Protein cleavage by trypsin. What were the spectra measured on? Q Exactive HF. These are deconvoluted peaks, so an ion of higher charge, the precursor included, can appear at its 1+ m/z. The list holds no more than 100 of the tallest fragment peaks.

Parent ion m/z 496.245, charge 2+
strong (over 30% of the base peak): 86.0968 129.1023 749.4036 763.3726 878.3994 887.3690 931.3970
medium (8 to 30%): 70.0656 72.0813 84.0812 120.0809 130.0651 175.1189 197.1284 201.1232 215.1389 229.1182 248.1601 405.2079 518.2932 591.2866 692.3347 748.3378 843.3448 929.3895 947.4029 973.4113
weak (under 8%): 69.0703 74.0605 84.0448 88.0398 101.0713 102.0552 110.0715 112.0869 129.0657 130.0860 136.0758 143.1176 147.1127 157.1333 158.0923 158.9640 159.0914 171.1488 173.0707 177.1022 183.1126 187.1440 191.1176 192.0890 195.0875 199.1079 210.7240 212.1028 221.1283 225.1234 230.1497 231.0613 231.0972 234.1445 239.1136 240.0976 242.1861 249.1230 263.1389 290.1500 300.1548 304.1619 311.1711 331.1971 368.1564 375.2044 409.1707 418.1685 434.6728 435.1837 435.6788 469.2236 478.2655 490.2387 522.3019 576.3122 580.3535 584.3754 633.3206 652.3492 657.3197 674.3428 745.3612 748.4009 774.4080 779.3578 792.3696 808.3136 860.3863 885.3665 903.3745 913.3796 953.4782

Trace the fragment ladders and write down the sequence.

The precursor ion at m/z 496.245 carries charge 2+, so its neutral mass is 990.475 Da.

The y ladder begins at 19.018 (water plus a proton) and is read from the C-terminus:
y1 175.1189: +156.1011 = R
y2 304.1619: +129.0430 = E
y3 490.2387: +186.0768 = W
y4 591.2866: +101.0479 = T
y5 692.3347: +101.0481 = T
y6 763.3726: +71.0379 = A
y7 878.3994: +115.0268 = D
Between the last y ion and the whole peptide (MH+): 113.08 = L/I

b series, read from the N-terminus, beginning at a proton (1.007):
b2 229.1182: +228.1109 = maybe D + L/I, or E + V, or M + P; order not shown
b3 300.1548: +71.0366 = A

The peptide comes out as IDATTWER, calculated mass 990.477 Da. The steps do not tell L from I, so the letters chosen there are not shown by the ladders.

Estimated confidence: 99%
Assignments:
immonium T	74.0605
immonium E-H2O	84.0448
immonium L/I	86.0968
immonium D	88.0398
immonium E	102.0552
immonium R-NH3	112.0869
y1-NH3	158.0923
immonium W	159.0914
y1	175.1189
a2	201.1232
b2	229.1182
b3	300.1548
y2	304.1619
y3	490.2387
y4	591.2866
y5	692.3347
y6-H2O	745.3612
y6	763.3726
y7-H2O	860.3863
y7	878.3994